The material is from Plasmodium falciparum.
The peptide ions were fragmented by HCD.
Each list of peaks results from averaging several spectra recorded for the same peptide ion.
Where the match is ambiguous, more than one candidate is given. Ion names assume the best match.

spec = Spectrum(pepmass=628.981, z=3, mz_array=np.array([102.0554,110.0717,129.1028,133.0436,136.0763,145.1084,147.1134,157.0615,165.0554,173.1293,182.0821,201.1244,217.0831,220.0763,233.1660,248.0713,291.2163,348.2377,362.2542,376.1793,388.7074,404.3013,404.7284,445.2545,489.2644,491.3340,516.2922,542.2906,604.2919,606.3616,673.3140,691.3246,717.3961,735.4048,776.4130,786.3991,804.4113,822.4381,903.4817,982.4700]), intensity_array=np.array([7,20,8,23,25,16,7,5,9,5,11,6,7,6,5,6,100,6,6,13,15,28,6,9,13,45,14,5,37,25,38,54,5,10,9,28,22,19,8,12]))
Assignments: y1 at 291.22 | y2 at 404.30 | y3 at 491.33 | y4 at 606.36 | y5 at 735.40 | y6 at 822.44 | y7 at 982.47 | b2 at 376.18 | b3 at 489.26 | b4 at 604.29 | b5 at 691.32 | b6 at 804.41 | b7 at 903.48 | y5-18 at 717.40 | b5-18 at 673.31 | b6-18 at 786.40 | a6 at 776.41 | internal-SI-28 at 173.13 | internal-SI at 201.12 | internal-SE at 217.08 | internal-C[+57.0215]S-28 at 220.08 | internal-C[+57.0215]S at 248.07 | imm. E at 102.06 | imm. C(cam) at 133.04 | tag ion at 145.11
Interpretation: [+144.1021]-AC[+57.0215]LDSIVC[+57.0215]SEDSLK[+144.1021]
Conf.: 0.99
Modified residues: an iTRAQ 4-plex tag on the N-terminus, carbamidomethylation on C2, carbamidomethylation on C8 and an iTRAQ 4-plex tag on K14; Calculated mass: 1883.9212 Da; Intensity explained: 78%